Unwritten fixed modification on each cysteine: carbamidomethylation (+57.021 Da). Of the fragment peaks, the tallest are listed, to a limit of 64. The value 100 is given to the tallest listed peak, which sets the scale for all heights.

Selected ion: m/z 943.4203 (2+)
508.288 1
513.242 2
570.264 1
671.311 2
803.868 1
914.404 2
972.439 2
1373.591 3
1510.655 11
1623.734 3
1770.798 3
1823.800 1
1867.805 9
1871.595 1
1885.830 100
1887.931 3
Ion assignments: y4+ (508.288); b4+ (513.242); b5+ (570.264); b6+ (671.311); b8+ (914.404); y8+ (972.439); y12+ (1373.591); y13+ (1510.655); y14+ (1623.734); y15+ (1770.798); precursor+ (1885.830)
Rank 1: DFLHGTQDFSDDSFVR (near certain)
Modified residues: none | Chemical formula: C83H116N22O29 | Cleavages seen: 8 of 15 | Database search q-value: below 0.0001 | Observed mass: 1884.826 Da | Order not shown by the fragments: Q7-D8, F9-D12, S13-R16

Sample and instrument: Whole fluids stacked on NuPAGE gel and in-gel trypsin digested; HPLC fractions digested in solution. nanoLC on Aurora C18 column with 120 min (fluids) or 40 min (fractions) gradient, timsTOF Pro PASEF DDA. The proteins had been digested by trypsin. The mass spectrometer used for acquisition was timsTOF Pro.